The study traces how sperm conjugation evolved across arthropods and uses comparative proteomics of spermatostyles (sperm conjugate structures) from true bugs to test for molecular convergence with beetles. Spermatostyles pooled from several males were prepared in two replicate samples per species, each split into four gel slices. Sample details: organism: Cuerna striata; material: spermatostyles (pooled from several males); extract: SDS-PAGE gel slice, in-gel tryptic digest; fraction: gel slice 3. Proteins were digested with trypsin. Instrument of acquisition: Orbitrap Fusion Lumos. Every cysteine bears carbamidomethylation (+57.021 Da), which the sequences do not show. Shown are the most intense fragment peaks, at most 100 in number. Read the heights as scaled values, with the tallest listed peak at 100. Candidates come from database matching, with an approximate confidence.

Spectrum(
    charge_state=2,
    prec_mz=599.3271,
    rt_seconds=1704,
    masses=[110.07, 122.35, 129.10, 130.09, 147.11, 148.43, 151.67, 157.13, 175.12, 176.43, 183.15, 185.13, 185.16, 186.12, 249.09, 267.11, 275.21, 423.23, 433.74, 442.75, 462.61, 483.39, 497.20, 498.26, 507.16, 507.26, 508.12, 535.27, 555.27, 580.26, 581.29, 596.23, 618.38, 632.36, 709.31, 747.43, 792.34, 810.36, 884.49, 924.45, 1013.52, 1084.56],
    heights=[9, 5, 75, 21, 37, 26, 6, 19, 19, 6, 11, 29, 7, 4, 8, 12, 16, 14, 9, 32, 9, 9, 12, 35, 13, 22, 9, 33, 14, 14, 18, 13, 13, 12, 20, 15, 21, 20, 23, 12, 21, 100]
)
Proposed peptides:
#1 IAEHEETLKK (99%)
Mods: none | Formula: C52H88N14O18 | Matched intensity: 70% | Precursor neutral mass: 1196.640 Da | Order taken from the database: none
Annotation: 1084.56: y9; 129.10: y1-H2O; 147.11: y1; 498.26: y8-H2O²⁺; 442.75: y7²⁺; 185.13: b2; 884.49: y7; 507.26: y8²⁺; 130.09: y1-NH3; 792.34: b7-H2O; 1013.52: y8; 810.36: b7; 709.31: b6; 157.13: a2; 275.21: y2; 747.43: y6; 580.26: b5; 618.38: y5; 267.11: int(EH); 497.20: int(HEET); 110.07: immonium H; 433.74: y7-H2O²⁺